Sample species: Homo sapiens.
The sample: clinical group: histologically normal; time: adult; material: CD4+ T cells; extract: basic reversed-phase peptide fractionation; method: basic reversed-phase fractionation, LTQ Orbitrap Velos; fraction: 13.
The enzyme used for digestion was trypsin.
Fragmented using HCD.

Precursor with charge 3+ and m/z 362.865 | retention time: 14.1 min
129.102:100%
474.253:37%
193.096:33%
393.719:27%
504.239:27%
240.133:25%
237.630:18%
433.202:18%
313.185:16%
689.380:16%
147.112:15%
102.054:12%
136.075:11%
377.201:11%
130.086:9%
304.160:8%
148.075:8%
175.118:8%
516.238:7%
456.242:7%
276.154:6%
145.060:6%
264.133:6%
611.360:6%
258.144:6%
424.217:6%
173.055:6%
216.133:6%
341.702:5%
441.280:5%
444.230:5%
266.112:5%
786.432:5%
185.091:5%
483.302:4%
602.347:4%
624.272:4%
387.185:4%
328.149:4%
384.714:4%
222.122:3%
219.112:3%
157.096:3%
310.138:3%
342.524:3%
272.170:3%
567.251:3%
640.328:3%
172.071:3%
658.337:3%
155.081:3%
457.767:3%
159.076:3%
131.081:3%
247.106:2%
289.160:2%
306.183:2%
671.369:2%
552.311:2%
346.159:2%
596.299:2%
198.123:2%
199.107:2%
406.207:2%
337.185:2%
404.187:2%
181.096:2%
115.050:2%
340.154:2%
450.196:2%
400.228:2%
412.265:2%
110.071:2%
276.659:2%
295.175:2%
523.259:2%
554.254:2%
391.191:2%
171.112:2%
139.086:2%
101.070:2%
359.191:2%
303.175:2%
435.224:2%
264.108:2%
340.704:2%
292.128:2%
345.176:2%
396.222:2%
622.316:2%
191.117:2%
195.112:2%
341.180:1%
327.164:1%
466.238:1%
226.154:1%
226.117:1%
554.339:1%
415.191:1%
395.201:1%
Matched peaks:
m/z 147.112: y1
m/z 276.154: y2
m/z 377.201: y3
m/z 474.253: y4
m/z 237.630: y4^2+
m/z 602.347: y5
m/z 689.380: y6
m/z 786.432: y7
m/z 393.719: y7^2+
m/z 457.767: y8^2+
m/z 173.055: b1
m/z 129.102: y1-18
m/z 130.086: y1-17
m/z 258.144: y2-18
m/z 359.191: y3-18
m/z 456.242: y4-18
m/z 671.369: y6-18
m/z 384.714: y7-18^2+
m/z 596.299: b5-17
m/z 145.060: a1
m/z 295.175: internal KPS-18
m/z 310.138: internal PTE-18
m/z 313.185: internal KPS
m/z 328.149: internal PTE
m/z 441.280: internal KPSK
m/z 640.328: internal PSKPTE
m/z 102.054: immonium E
Peptide: [+43.0058]-EKPSKPTEK - secure
Modifications: carbamylation on the N-terminus
Bonds covered: 8 of 8
Source protein: Calpastatin (CAST, P20810)
Protein's organism: Homo sapiens
Measured neutral mass: 1085.573 Da
Order not shown by the fragments: none